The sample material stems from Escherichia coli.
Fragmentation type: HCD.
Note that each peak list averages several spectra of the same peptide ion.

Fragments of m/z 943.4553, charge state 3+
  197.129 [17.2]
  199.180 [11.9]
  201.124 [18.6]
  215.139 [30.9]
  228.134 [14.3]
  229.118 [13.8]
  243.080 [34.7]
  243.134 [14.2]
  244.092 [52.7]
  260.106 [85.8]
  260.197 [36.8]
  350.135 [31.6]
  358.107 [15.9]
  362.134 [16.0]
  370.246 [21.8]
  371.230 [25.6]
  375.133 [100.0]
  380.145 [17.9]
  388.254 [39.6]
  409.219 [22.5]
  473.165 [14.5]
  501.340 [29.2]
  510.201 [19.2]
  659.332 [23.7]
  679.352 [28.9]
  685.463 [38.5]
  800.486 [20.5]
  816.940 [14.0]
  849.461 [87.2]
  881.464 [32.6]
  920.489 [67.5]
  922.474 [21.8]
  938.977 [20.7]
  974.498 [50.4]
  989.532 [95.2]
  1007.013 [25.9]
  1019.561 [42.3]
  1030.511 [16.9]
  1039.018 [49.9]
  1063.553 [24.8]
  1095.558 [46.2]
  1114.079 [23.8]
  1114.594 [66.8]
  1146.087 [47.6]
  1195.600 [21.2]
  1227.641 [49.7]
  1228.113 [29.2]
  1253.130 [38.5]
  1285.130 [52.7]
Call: MQDYTLEADEGRDMM[Oxidation]LLDALIQLK
Certainty: 60%
Other contenders: MQDYTLEADEGRDM[Oxidation]MLLDALIQLK, probability 40%
Source protein: Succinate dehydrogenase iron-sulfur subunit (sdhB, P07014)
What each peak is (top candidate):
| m/z | ion |
|---|---|
| 260.197 | y(2) |
| 388.254 | y(3) |
| 501.340 | y(4) |
| 685.463 | y(6) |
| 800.486 | y(7) |
| 816.940 | y(14) 2+ |
| 881.464 | y(15) 2+ |
| 938.977 | y(16) 2+ |
| 974.498 | y(17) 2+ |
| 1039.018 | y(18) 2+ |
| 1095.558 | y(19) 2+ |
| 1146.087 | y(20) 2+ |
| 260.106 | b(2) |
| 375.133 | b(3) |
| 370.246 | y(3)-H2O |
| 371.230 | y(3)-NH3 |
| 849.461 | y(15)-CH4SO 2+ |
| 1007.013 | y(18)-CH4SO 2+ |
| 1030.511 | y(18)-NH3 2+ |
| 1063.553 | y(19)-CH4SO 2+ |
| 1114.079 | y(20)-CH4SO 2+ |
| 243.080 | b(2)-NH3 |
| 358.107 | b(3)-NH3 |
| 197.129 | int. TL-H2O |
| 201.124 | int. LD-CO |
| 215.139 | int. TL |
| 229.118 | int. LD |
| 243.134 | int. LE |
| 244.092 | int. QD |
| 362.134 | int. DYT-H2O |
| 380.145 | int. DYT |